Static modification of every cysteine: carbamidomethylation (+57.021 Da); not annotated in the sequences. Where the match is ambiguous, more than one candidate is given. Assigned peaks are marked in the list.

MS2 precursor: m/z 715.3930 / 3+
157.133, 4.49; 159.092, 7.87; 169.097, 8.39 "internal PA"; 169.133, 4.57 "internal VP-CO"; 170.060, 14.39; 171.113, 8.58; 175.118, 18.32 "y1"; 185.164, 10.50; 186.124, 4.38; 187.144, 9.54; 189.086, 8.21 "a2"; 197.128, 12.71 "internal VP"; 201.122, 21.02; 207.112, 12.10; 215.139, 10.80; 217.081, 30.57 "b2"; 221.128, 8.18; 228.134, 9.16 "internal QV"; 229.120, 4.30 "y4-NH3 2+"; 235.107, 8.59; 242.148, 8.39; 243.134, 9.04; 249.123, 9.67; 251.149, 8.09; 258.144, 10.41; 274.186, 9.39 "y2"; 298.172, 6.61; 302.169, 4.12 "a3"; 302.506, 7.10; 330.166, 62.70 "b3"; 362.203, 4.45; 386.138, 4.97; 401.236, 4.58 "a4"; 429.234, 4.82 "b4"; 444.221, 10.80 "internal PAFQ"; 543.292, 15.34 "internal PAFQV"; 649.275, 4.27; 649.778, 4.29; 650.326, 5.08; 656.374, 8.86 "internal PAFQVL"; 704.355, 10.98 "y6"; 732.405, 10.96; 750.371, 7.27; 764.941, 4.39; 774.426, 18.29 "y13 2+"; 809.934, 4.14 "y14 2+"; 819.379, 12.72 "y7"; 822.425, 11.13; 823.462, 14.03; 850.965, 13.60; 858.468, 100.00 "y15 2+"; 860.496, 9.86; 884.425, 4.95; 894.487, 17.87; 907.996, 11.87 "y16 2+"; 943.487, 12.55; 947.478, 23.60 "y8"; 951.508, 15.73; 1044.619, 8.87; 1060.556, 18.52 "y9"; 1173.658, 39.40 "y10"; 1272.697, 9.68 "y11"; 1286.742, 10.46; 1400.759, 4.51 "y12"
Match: TDLVPAFQVLLKDTEAEVR [99%]
Modifications: none | Chemical formula: C96H158N24O31 | Monoisotopic mass: 2143.1525 Da | Error: +2.2 ppm | Matched intensity: 58% | Backbone bonds with an ion: 14 of 18 | From protein: Protein phosphatase PP2A regulatory subunit A (100117468, A0A7M7T7M8) | Taxon: Nasonia vitripennis | Measured neutral mass: 2143.157 Da | Order taken from the database: T1-D2, T14-E17

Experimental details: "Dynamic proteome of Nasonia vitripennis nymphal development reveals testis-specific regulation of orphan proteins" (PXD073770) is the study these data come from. The biological source of the sample is Nasonia vitripennis. Protease for the digest: trypsin. Spectra from Q Exactive HF.